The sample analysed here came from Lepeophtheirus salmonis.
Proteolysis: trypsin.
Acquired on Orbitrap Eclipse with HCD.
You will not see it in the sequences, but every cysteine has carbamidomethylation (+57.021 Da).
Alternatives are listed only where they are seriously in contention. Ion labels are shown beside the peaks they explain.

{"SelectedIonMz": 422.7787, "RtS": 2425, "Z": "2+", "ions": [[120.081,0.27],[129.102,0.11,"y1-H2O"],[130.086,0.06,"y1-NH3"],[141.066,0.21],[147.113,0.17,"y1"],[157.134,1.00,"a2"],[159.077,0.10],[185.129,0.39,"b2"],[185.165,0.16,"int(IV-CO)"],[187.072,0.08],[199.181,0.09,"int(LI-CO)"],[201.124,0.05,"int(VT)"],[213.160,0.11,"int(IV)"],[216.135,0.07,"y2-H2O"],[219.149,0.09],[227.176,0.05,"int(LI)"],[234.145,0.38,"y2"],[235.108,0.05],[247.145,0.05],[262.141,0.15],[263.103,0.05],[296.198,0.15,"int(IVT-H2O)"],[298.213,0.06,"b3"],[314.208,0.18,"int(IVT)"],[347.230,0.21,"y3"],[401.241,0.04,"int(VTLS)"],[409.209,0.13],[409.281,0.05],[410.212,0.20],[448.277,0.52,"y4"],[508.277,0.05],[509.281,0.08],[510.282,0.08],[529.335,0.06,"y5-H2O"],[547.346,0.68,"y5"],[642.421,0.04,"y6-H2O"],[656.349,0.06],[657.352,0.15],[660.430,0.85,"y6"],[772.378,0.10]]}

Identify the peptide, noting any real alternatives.
ALIVTLSK
Confidence: near certain, 99%

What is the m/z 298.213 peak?
The peak at m/z 298.213 is assigned to b3, which represents the first 3 residues (ALI), charge 1+.

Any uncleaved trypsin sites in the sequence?
No missed cleavages.

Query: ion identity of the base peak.
m/z 157.134 = a2; the first 2 residues (AL), charge 1+, minus CO.

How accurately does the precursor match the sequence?
By calculation the m/z is 422.7788, which means an error of -0.1 ppm.